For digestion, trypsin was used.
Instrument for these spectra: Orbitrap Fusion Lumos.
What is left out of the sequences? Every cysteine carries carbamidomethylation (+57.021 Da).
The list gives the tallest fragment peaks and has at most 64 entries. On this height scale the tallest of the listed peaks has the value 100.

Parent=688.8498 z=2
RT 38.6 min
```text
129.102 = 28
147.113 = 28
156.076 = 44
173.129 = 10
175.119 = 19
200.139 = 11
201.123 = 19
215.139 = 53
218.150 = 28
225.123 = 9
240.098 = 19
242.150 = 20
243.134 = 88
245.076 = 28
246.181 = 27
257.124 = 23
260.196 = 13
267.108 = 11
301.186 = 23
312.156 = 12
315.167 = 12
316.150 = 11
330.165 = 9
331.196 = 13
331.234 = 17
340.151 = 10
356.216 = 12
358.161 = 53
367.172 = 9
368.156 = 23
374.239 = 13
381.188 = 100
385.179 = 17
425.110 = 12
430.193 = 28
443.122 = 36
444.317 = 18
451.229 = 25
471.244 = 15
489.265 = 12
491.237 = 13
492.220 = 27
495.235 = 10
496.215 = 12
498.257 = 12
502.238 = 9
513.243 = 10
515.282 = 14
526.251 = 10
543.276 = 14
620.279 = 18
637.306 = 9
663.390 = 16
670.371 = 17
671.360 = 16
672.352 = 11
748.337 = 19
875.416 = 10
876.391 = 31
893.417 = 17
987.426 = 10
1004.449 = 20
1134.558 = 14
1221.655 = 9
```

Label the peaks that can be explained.
y1 +H = 156.076; y3 +PQ = 381.188; y5 +QQ = 637.306; y7 +QQ = 893.417; y9 +IQ = 1134.558; b2 +IE = 243.134; b3 +I = 356.216; y2-NH3 = 267.108; y4-H2O = 491.237; y4-NH3 = 492.220; y5-NH3 = 620.279; y6-NH3 = 748.337; y7-NH3 = 876.391; y8-NH3 = 1004.449; b2-H2O = 225.123; a2 = 215.139; int. QQQQ = 513.243

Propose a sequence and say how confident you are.
IEIQQQQQPQH - very strong, 99%

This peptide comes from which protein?
Moesin/ezrin/radixin homolog 1 (g.30476, A0A1B6GNF6, Cuerna arida), residues 1190 to 1200; it is shared, with other genes numbering 1.

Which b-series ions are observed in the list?
b2 and b3.

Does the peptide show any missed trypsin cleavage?
Missed cleavages: none.

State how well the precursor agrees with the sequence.
theoretical_mz=688.8495; error=+0.5 ppm.